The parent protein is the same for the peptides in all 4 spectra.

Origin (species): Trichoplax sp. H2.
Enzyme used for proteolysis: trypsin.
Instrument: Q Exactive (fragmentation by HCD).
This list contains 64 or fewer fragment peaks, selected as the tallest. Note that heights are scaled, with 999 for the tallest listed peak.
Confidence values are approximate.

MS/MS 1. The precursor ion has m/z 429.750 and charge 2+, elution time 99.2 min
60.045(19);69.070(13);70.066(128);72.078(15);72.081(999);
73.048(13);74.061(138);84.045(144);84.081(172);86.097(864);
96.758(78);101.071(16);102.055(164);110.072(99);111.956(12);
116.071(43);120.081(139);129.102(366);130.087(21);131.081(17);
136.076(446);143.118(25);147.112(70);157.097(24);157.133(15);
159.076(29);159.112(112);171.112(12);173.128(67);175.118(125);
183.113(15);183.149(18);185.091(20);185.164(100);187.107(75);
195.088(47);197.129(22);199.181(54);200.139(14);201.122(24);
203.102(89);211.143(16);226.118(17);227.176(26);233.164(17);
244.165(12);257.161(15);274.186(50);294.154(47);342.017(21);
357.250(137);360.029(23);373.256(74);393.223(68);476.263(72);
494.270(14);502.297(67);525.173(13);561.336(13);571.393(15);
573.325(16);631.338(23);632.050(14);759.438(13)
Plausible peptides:
- VSVTDPIK (probable)
Peak annotations: imm(S) (60.045); imm(P) (70.066); imm(V) (72.081); imm(T) (74.061); imm(K-NH3) (84.081); imm(L/I) (86.097); y1-H2O (129.102); y1-NH3 (130.087); y1 (147.112); a2 (159.112); int(VT-CO) (173.128); int(VT-H2O) (183.113); int(PI-CO) (183.149); b2 (187.107); int(VT) (201.122); int(PI) (211.143); y3 (357.250); y5 (573.325)

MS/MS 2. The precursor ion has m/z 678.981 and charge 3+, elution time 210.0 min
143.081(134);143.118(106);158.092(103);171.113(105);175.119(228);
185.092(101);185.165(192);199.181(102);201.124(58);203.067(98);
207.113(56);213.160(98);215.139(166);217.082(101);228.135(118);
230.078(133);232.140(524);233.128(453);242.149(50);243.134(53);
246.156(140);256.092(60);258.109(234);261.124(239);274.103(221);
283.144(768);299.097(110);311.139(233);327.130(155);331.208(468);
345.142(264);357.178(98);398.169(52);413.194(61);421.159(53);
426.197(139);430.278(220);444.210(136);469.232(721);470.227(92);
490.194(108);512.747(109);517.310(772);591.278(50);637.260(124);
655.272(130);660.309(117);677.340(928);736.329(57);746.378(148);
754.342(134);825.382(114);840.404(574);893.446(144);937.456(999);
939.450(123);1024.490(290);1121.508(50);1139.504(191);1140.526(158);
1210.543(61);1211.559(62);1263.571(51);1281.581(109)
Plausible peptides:
- YFSEGAVAADSPYC(+57.02)SVVGR (confident)
Peak annotations: int(AA) (143.081); int(AV-CO) (143.118); y1-NH3 (158.092); int(AV) (171.113); y1 (175.119); int(SP) (185.092); int(DS) (203.067); int(SE) (217.082); int(GAV) (228.135); y2 (232.140); int(PY-CO) (233.128); int(AVA) (242.149); int(SEG-H2O) (256.092); int(EGA) (258.109); int(PY) (261.124); int(SEG) (274.103); a2 (283.144); b2 (311.139); y3 (331.208); int(SEGA) (345.142); int(EGAV) (357.178); b3 (398.169); y4 (430.278); y8++ (469.232); y9++ (512.747); y5 (517.310); b6-H2O (637.260); b6 (655.272); y6-NH3 (660.309); y6 (677.340); b7-H2O (736.329); b7 (754.342); b8 (825.382); y7 (840.404); y8 (937.456); y9 (1024.490); y10-H2O (1121.508); y11 (1210.543); y12-H2O (1263.571); y12 (1281.581)

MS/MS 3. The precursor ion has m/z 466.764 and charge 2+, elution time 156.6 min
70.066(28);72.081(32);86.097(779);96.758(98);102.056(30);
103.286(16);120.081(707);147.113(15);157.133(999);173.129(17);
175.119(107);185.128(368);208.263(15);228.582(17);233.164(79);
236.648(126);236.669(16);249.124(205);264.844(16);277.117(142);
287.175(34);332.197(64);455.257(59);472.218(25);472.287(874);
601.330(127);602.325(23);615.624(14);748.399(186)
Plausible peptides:
- ALFEPSIR (confident)
Peak annotations: imm(P) (70.066); imm(L/I) (86.097); imm(E) (102.056); imm(F) (120.081); a2 (157.133); y1 (175.119); b2 (185.128); y4++ (236.648); int(FE-CO) (249.124); int(FE) (277.117); b3 (332.197); y4-NH3 (455.257); y4 (472.287); y5 (601.330); y6 (748.399)

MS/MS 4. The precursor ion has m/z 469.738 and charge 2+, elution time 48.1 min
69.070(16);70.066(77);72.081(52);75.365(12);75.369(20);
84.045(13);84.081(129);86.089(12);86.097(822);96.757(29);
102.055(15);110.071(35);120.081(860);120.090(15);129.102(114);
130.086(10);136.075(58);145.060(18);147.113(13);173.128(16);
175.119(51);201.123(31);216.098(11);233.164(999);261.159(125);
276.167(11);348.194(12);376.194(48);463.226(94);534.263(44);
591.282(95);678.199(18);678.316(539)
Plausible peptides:
- FISGASGGSR (confident)
Peak annotations: imm(L/I) (86.097); imm(F) (120.081); int(SG) (145.060); int(IS-CO) (173.128); y1 (175.119); int(IS) (201.123); int(SGA) (216.098); a2 (233.164); b2 (261.159); b3 (348.194); y4 (376.194); y5 (463.226); y6 (534.263); y7 (591.282); y8 (678.316)

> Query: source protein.
Gamma-glutamyltransferase (TRIADDRAFT_59244, B3S594, Trichoplax adhaerens).

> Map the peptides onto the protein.
YFSEGAVAADSPYCSVVGR (41-59), ALFEPSIR (160-167), VSVTDPIK (267-274), FISGASGGSR (476-485).

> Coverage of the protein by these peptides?
The peptides include 45 of the 583 residues of the protein (8%).